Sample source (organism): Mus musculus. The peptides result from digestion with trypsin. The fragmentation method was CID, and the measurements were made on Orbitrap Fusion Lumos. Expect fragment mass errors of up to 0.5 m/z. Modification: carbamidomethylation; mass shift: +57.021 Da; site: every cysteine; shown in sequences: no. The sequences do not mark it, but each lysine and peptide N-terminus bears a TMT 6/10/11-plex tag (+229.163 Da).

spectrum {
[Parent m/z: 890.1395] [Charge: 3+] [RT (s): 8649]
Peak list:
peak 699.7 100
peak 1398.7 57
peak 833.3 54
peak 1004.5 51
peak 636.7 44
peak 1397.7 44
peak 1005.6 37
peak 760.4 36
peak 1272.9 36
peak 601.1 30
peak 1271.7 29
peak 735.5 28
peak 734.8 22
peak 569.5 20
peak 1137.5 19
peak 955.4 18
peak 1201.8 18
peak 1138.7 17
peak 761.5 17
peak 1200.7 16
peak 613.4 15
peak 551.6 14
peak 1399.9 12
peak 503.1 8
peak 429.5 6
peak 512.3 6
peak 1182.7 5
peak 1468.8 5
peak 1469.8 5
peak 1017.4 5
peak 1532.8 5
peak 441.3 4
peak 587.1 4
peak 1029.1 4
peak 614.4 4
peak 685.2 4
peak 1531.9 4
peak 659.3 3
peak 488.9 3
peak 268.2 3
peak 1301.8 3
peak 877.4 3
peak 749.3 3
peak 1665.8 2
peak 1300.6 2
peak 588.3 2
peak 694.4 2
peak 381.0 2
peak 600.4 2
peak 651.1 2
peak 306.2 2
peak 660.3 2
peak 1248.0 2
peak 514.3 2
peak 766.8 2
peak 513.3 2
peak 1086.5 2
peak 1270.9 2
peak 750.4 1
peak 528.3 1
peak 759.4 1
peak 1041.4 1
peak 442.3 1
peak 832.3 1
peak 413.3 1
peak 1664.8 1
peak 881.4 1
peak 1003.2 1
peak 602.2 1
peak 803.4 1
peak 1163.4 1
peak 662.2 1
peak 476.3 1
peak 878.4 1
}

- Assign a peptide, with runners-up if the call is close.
  NLGVFPFPVAPYPYQLCAVMR
Confidence: 0.99

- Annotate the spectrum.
  503.1 (b7(2+)), 551.6 (b8(2+)), 569.5 (y9(2+)), 601.1 (b9(2+)), 613.4 (b4), 614.4 (b4+i), 636.7 (b10(2+)), 685.2 (b11(2+)), 699.7 (y11(2+)), 734.8 (y12(2+)), 749.3 (y6), 750.4 (y6+i), 760.4 (b5), 761.5 (b5+i), 833.3 (y14(2+)), 877.4 (y7), 878.4 (y7+i), 955.4 (y16(2+)), 1004.5 (b7), 1005.6 (b7+i), 1017.4 (b16(2+)), 1137.5 (y9), 1200.7 (b9), 1271.7 (b10), 1300.6 (y10), 1397.7 (y11), 1468.8 (y12), 1469.8 (y12+i), 1531.9 (b12), 1664.8 (y14)

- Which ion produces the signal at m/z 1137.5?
  It is y9 at m/z 1137.5: the last 9 residues (PYQLCAVMR), charge 1+.